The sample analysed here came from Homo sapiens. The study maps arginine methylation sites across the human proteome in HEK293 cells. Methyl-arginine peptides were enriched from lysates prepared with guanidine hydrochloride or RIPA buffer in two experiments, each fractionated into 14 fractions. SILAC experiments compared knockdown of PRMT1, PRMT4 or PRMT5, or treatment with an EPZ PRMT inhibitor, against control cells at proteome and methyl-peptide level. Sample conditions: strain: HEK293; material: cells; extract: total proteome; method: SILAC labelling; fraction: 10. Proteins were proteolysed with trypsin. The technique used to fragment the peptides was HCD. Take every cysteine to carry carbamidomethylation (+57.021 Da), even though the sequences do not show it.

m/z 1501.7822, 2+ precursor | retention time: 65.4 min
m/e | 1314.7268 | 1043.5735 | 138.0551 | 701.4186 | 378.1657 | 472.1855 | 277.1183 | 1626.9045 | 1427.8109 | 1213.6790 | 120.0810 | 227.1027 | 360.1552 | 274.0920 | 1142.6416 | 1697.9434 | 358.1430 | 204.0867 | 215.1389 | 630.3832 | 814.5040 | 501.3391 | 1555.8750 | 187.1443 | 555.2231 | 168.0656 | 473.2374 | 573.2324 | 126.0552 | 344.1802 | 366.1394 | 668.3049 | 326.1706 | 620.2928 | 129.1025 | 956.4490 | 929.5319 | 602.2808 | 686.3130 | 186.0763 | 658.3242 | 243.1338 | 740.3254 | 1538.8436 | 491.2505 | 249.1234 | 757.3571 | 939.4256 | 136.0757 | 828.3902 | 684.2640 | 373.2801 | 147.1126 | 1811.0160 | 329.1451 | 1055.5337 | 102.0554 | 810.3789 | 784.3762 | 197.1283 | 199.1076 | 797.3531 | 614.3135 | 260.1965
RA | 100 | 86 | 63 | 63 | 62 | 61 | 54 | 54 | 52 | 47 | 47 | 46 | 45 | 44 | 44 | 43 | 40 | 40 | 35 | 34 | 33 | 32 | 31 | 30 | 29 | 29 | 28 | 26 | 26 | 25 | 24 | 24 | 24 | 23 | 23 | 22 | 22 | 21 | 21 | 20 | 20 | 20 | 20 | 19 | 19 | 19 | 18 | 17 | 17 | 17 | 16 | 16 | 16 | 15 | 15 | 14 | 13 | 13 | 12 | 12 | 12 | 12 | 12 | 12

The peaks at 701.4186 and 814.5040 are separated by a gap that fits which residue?
A gap of 113.0854 fits leucine or isoleucine (L/I), residue mass 113.0841.

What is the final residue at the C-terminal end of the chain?
Residue: lysine (K).

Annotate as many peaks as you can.
1314.7268 y12, 1043.5735 y9, 701.4186 y6, 378.1657 b3, 472.1855 internal-PEMN, 277.1183 b2, 1626.9045 y15, 1427.8109 y13, 1213.6790 y11, 120.0810 immonium F, 227.1027 internal-EP, 360.1552 b3-H2O, 1142.6416 y10, 1697.9434 y16, 358.1430 internal-PEM, 215.1389 internal-TL, 630.3832 y5, 814.5040 y7, 501.3391 y4, 1555.8750 y14, 187.1443 internal-TL-CO, 473.2374 b4-H2O, 573.2324 internal-PEMNT, 344.1802 internal-ETL, 326.1706 internal-ETL-H2O, 620.2928 b5, 129.1025 y1-H2O, 929.5319 y8, 602.2808 b5-H2O, 686.3130 internal-PEMNTL, 243.1338 internal-LE, 1538.8436 y14-NH3, 491.2505 b4, 249.1234 a2, 373.2801 y3, 147.1126 y1, 1811.0160 y17, 329.1451 internal-VND, 102.0554 immonium E, 197.1283 internal-TL-H2O, 199.1076 internal-EP-CO, 260.1965 y2

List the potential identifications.
FETLEPEMNTLAAQITAVNDIAEQLLK [0.90]

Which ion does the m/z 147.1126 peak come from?
The signal at m/z 147.1126 corresponds to y1, namely the last residue (K), charge 1+.